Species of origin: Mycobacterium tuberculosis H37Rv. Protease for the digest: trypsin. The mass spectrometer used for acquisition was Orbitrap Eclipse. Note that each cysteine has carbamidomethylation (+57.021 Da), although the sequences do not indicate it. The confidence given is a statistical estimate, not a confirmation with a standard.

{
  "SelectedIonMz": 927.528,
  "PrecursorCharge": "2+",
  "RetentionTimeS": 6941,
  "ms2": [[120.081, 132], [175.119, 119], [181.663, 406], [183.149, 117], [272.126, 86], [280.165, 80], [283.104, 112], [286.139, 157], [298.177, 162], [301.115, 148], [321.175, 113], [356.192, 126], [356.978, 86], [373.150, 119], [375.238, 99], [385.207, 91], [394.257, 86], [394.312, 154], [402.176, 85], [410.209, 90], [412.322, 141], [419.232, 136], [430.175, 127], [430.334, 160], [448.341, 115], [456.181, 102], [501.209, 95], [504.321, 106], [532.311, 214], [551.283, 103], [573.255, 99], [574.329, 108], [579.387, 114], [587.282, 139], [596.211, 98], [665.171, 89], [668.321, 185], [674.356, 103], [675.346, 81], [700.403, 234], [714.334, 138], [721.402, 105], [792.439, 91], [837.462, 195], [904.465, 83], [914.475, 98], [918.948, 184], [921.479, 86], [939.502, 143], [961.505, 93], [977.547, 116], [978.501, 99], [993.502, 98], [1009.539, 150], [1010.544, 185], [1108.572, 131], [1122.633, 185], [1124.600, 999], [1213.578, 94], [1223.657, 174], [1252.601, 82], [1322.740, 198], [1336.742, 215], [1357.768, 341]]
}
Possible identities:
1) (pyro)-QPLPLSLLATHPIDLSR | 99%
PTMs: cyclisation to pyroglutamate on the N-terminus
Bond coverage: 8 of 16
Protein match: UPF0301 protein Rv0038 (Rv0038, P9WFK5)
Stretches of unproven order: Q1-P4, S6-L7, A9-T10, P12-D14, L15-S16
Fragment ions: 175.119 = y1 +R; 375.238 = y3 +LS; 700.403 = y6 +PID; 837.462 = y7 +H; 1009.539 = y9 +AT; 1122.633 = y10 +L; 1322.740 = y12 +SL; 419.232 = b4; 532.311 = b5 +L; 921.479 = y8-NH3; 504.321 = a5; 1010.544 = y9 iso1